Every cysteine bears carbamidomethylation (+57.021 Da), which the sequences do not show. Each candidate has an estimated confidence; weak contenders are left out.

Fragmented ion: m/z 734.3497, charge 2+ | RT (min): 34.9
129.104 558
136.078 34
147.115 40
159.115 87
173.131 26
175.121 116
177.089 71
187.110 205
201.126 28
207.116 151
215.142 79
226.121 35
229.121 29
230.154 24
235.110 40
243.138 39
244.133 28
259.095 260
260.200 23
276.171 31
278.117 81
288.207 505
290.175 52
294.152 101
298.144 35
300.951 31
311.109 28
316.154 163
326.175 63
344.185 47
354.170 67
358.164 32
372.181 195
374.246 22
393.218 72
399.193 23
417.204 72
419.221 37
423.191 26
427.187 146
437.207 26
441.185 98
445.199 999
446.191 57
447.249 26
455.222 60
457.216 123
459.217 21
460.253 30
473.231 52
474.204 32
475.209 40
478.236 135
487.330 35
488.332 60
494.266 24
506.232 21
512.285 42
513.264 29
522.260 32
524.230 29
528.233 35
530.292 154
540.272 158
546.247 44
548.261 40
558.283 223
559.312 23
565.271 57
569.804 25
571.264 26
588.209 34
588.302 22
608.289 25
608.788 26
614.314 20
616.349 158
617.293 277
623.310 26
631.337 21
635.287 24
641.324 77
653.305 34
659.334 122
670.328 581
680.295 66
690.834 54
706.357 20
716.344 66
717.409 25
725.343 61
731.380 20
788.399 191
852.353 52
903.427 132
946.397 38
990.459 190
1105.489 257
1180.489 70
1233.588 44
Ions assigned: 175.121 is y(1) | 288.207 is y(2) | 460.253 is y(4) | 616.349 is y(6) | 731.380 is y(7) | 788.399 is y(8) | 903.427 is y(9) | 990.459 is y(10) | 1105.489 is y(11) | 1233.588 is y(12) | 617.293 is y(12)++ | 690.834 is y(13)++ | 235.110 is b(2) | 478.236 is b(4) | 565.271 is b(5) | 680.295 is b(6) | 852.353 is b(8) | 1180.489 is b(12) | 608.289 is y(12)-H2O++ | 608.788 is y(12)-NH3++ | 524.230 is b(11)-H2O++ | 207.116 is a(2) | 725.343 is parent-H2O++ | 446.191 is int(KDSN(deam))
ID: SFKDSN(deam)GDGVGDLR
Est. probability: 0.99
Formula: C60H94N18O25; Matched intensity: 30%; Backbone bonds with an ion: 11 of 13; Precursor neutral mass: 1466.685 Da; Order not shown by the fragments: G9-V10, G11-D12

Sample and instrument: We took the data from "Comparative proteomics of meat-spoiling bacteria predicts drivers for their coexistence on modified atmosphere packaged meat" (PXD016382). The sample: material: bacterial cells; medium: meat simulation medium; time: exponential growth phase. The digestion used trypsin. MS/MS on Q Exactive HF-X, fragmentation by HCD.